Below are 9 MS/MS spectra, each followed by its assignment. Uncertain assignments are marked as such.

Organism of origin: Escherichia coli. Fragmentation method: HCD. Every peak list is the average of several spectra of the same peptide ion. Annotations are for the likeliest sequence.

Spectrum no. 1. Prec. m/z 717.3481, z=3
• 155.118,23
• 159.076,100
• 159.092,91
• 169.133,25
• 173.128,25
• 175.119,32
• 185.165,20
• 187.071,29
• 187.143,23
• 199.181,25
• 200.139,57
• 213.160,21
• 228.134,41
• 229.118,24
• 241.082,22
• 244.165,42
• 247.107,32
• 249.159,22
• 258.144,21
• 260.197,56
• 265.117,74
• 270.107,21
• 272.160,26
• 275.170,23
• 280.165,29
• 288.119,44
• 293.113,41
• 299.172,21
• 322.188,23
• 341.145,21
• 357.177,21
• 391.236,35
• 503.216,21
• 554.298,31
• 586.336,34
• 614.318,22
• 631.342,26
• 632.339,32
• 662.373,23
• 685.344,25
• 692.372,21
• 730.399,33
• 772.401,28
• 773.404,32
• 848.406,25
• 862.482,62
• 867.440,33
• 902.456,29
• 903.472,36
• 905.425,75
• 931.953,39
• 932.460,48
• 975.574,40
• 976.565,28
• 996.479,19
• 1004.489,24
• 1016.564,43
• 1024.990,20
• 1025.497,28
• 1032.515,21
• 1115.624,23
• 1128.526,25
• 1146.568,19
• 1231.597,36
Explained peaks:
b2 159.076
int. TVG 258.144
y2 260.197
b3-H2O 270.107
b3 288.119
y3 391.236
y4 554.298
y5 685.344
y6 848.406
y14++ 867.440
y7 905.425
y15++ 931.953
y15++ iso1 932.460
y16++ 996.479
y8 1004.489
y17++ 1024.990
y17++ iso1 1025.497
b10-H2O 1128.526
Likeliest peptide: TGEQ[Deamidated]FERPVTVGYMYMLK
Certainty: firm, 99%
Also possible: -
Modified residues: deamidation on Q4 | Calculated monoisotopic mass: 2149.0224 Da | Protein match: DNA-directed RNA polymerase subunit beta (rpoB, P0A8V2) | Residues the ladder does not order: F5-T10, L17-K18

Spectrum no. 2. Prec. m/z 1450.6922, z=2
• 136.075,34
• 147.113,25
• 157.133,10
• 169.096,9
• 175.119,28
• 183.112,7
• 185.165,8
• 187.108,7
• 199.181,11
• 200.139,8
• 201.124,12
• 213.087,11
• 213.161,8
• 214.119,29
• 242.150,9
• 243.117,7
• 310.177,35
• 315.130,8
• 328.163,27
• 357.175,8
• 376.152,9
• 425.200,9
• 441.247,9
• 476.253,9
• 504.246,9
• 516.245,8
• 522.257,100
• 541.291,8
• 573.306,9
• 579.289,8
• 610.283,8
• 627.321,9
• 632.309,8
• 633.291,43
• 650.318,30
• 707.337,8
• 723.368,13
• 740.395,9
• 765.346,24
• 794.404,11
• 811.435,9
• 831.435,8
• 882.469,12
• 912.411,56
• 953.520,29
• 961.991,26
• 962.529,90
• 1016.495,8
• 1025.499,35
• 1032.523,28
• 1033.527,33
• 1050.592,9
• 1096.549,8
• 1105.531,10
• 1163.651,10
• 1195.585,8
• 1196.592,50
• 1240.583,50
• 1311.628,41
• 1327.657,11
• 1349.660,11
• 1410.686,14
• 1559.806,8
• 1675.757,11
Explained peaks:
imm(Y) 136.075
y1 147.113
int. PD 213.087
b2 214.119
y2 310.177
int. AGAD 315.130
b3 328.163
int. PDY 376.152
y3 425.200
b4 441.247
y4-H2O 504.246
y4 522.257
b6-NH3 610.283
b6 627.321
y5-H2O 632.309
y5-NH3 633.291
y5 650.318
b7-NH3 723.368
b7 740.395
y6 765.346
b8-NH3 794.404
b8 811.435
b9 882.469
y7 912.411
b10 953.520
y8 1025.499
y9 1096.549
b13 1196.592
y11 1240.583
y12 1311.628
y13 1410.686
Likeliest peptide: VNNIGEIAAAGADM[Oxidation]FVAGSAIFDQPDYK
Certainty: firm, 99%
Also possible: -
Modified residues: oxidation on M14 | Calculated monoisotopic mass: 2899.3698 Da | Protein match: Ribulose-phosphate 3-epimerase (rpe, P0AG07) | Residues the ladder does not order: V1-N2, G5-E6, G11-D13, M14-F15, G18-S19

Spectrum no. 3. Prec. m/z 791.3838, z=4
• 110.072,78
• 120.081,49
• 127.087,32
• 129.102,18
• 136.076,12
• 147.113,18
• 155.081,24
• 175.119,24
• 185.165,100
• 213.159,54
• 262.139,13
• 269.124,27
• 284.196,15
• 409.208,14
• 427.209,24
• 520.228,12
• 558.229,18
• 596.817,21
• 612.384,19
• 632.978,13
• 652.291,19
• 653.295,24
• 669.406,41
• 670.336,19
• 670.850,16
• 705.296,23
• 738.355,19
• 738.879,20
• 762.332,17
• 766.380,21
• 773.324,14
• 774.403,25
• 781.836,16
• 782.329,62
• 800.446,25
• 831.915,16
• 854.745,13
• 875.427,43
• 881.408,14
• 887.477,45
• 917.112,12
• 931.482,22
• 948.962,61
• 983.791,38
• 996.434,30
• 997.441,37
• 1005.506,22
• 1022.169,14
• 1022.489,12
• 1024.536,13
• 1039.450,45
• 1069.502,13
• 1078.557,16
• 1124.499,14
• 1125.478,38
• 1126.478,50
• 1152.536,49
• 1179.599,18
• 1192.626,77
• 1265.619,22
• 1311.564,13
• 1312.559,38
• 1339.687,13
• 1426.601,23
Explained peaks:
imm(H) 110.072
imm(F) 120.081
int. GP-CO 127.087
int. GP 155.081
y1 175.119
a2 185.165
b2 213.159
int. IF[Deamidated] 262.139
b3 284.196
b10++ 520.228
y11++ 596.817
y5 612.384
y6 669.406
b7 738.355
y13++ 738.879
y14++ 774.403
y7 800.446
y15++ 831.915
y23+++ 854.745
y16++ 875.427
y8 887.477
y9 1024.536
b10 1039.450
b11 1152.536
y11 1192.626
b12 1265.619
y12 1339.687
Likeliest peptide: VLAEMGHGDEIIF[Deamidated]SDAHFPAHSMGPQVIR
Certainty: firm, 99%
Also possible: -
Modified residues: deamidation on F13 | Calculated monoisotopic mass: 3161.5063 Da | Protein match: L-fucose mutarotase (fucU, P0AEN8) | Residues the ladder does not order: V1-L2, E4-G6, G8-E10, P19-A20, P25-I28

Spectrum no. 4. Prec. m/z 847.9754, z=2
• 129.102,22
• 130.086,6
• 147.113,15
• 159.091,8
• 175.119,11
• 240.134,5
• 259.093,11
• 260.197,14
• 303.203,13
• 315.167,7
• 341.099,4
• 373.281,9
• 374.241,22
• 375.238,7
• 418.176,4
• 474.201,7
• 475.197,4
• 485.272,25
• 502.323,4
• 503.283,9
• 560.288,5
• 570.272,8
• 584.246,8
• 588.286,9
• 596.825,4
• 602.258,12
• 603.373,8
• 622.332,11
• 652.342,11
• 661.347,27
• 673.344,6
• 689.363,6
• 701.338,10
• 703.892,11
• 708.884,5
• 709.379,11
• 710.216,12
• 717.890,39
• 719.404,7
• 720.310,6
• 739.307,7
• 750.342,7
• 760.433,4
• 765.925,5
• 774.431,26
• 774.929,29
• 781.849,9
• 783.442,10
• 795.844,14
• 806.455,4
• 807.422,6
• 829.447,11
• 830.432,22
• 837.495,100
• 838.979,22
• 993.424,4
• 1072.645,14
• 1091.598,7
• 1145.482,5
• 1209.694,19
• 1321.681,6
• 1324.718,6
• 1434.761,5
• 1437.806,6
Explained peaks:
y1-H2O 129.102
y1-NH3 130.086
y1 147.113
b2-NH3 240.134
y2 260.197
y3 373.281
b4 485.272
y4 502.323
y5 603.373
b5 622.332
b6-H2O 661.347
b12-H2O++ 709.379
b13-H2O++ 765.925
b13++ 774.929
prec-H2O++ 838.979
Likeliest peptide: KQLDHGQK[Carboxymethyl]VTELLK
Certainty: firm, 99%
Also possible: -
Modified residues: carboxymethylation on K8 | Calculated monoisotopic mass: 1693.9363 Da | Protein match: ATP synthase subunit alpha (atpA, P0ABB0) | Residues the ladder does not order: K1-D4, G6-V9

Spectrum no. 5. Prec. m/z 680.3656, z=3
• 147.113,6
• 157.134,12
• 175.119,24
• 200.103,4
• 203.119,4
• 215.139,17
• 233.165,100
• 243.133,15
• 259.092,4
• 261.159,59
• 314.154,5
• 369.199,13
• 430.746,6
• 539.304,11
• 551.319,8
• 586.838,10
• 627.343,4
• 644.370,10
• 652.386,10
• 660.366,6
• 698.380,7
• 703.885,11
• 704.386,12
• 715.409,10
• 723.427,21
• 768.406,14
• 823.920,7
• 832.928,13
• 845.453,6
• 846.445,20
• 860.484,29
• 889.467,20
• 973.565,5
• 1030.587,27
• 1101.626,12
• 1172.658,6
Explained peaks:
y1 175.119
int. AAG 200.103
a2 233.165
b2 261.159
y3 369.199
y13++ 704.386
Likeliest peptide: LFLEESFAAGLHALK[Carbamyl]GHR
Certainty: tentative, 60%
Also possible: something else (tentative, 40%)

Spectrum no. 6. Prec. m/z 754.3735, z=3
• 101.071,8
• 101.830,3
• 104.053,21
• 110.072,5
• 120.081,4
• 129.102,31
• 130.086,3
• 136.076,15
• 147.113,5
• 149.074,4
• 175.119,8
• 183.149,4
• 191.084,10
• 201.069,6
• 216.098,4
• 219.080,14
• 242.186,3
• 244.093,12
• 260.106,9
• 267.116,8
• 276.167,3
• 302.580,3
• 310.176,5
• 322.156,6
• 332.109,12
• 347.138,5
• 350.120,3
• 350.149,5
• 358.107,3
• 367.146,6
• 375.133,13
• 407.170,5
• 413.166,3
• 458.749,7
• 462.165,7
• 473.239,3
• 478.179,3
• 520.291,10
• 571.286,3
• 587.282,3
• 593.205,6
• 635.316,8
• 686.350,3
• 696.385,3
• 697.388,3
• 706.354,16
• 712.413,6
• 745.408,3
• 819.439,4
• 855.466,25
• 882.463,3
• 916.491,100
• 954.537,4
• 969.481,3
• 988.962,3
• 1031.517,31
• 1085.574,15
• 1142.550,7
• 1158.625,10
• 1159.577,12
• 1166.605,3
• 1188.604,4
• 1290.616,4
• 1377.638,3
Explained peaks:
imm(Q) 101.071
imm(M) 104.053
imm(H) 110.072
imm(F) 120.081
a1 129.102
y1-NH3 130.086
imm(Y) 136.076
y1 147.113
y2 310.176
y3 473.239
y4 587.282
y5 686.350
y15++ 988.962
y9 1188.604
Likeliest peptide: [Carbamyl]-LKEVMEYHNFQLVNYYK
Certainty: good, 85%
Also possible: something else (speculative, 15%)
Modified residues: carbamylation on the N-terminus | Calculated monoisotopic mass: 2260.0987 Da | Protein match: Adenylosuccinate synthetase (purA, P0A7D4) | Residues the ladder does not order: L1-K2, E3-H8, N9-L12

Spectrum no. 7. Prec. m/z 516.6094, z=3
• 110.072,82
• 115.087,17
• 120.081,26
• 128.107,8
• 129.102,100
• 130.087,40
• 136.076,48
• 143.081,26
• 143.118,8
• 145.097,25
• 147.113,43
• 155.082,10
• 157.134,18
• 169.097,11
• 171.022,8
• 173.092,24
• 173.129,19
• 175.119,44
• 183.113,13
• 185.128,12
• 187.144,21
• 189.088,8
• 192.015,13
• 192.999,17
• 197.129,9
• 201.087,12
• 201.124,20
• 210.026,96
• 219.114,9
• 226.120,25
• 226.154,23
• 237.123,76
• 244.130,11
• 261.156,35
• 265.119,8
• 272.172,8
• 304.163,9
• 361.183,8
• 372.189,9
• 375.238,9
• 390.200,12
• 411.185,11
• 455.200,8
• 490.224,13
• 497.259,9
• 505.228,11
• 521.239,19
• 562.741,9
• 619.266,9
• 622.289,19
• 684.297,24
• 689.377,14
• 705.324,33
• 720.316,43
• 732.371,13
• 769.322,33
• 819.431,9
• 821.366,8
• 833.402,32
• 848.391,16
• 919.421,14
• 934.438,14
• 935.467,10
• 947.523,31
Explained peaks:
y1 175.119
y2 304.163
y3 361.183
y4 490.224
y5 619.266
y6 720.316
y7 833.402
y8 934.438
Likeliest peptide: TTRRVTITEEGER
Certainty: good, 90%
Also possible: -
Modified residues: none | Calculated monoisotopic mass: 1546.8063 Da | Protein match: HTH-type transcriptional regulator DmlR (dmlR, P76250) | Residues the ladder does not order: T1-V5

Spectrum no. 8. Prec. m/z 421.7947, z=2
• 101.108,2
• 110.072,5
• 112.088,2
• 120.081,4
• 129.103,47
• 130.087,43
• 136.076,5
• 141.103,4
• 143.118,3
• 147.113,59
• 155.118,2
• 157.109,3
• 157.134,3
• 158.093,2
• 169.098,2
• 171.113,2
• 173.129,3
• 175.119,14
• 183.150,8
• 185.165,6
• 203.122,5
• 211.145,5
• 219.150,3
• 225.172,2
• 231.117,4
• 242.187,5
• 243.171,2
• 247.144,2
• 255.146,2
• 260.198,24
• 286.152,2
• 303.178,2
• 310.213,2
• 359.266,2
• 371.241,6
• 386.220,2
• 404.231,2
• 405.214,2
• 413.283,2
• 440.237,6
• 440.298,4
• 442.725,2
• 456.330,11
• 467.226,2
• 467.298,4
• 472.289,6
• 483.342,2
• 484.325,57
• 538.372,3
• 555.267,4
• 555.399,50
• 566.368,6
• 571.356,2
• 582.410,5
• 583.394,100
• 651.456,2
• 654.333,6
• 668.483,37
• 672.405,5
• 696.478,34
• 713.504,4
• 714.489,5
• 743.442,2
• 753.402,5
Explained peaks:
imm(K) 101.108
imm(R-NH3) 112.088
y1-H2O 129.103
y1-NH3 130.087
y1 147.113
y2-H2O 242.187
y2-NH3 243.171
y2 260.198
y3 359.266
b3 371.241
prec-NH3++ 413.283
a4 456.330
b4-NH3 467.298
b4 484.325
a5 555.399
b5-NH3 566.368
b5 583.394
a6 668.483
b6 696.478
Likeliest peptide: RITLVLK
Certainty: good, 95%
Also possible: -
Modified residues: none | Calculated monoisotopic mass: 841.5749 Da | Residues the ladder does not order: R1-T3

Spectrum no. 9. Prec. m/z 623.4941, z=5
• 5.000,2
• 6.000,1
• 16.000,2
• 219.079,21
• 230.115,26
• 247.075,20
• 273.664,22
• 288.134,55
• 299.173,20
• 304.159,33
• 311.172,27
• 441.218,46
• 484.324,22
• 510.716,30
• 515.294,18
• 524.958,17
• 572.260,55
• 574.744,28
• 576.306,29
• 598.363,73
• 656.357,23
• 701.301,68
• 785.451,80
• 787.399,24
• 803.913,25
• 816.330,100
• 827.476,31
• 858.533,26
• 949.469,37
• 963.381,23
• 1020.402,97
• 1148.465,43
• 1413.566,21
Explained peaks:
int. DM-CO 219.079
b3 230.115
int. DM 247.075
y2 304.159
y3 441.218
int. LTLR 484.324
y8++ 510.716
y4 572.260
y10++ 574.744
y5 701.301
b8 785.451
b15++ 803.913
y6 816.330
y7 963.381
y8 1020.402
y10 1148.465
Likeliest peptide: GTAIDLTLRDEHGNILDMGAGFDEMHER
Certainty: good, 90%
Also possible: -
Modified residues: none | Calculated monoisotopic mass: 3112.4342 Da | Protein match: D-alanyl-D-alanine dipeptidase (ddpX, P77790) | Residues the ladder does not order: G1-A3, I4-L8, R9-I15, L16-M18, G19-A20, E27-R28